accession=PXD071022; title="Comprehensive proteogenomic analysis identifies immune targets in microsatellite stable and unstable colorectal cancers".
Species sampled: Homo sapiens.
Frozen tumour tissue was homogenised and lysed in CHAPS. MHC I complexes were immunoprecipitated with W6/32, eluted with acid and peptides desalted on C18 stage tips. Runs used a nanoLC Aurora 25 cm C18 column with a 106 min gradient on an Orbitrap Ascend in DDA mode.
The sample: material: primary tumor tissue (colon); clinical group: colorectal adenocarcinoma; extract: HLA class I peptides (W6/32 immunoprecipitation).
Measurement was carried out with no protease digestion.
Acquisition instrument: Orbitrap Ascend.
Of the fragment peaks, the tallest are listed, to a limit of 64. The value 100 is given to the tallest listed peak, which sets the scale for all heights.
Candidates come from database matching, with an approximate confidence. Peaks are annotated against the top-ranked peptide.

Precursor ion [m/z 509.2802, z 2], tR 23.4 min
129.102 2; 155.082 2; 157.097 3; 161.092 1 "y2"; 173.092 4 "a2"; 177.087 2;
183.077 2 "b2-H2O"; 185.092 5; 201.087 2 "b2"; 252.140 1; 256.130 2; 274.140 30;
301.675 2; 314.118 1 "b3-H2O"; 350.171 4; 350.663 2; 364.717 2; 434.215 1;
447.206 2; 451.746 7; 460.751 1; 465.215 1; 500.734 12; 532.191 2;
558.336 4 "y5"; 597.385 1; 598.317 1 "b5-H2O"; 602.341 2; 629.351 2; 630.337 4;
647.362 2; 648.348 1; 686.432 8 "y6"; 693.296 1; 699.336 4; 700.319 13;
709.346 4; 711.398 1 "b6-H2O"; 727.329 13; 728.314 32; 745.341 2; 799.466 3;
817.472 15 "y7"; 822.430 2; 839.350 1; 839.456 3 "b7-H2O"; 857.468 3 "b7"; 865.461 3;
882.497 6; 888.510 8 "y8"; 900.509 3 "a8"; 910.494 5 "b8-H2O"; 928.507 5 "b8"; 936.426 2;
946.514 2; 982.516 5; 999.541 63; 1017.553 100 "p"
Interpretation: EAMKRLQAA (prob. 99%)
PTMs: none
Elemental formula: C42H76N14O13S
Theoretical neutral mass: 1016.5437 Da
Precursor mass error: +2.1 ppm
Explained intensity: 40%
Cleavages seen: 6 of 8
Taxon: Homo sapiens
Neutral mass: 1016.546 Da
Order taken from the database: R5-Q7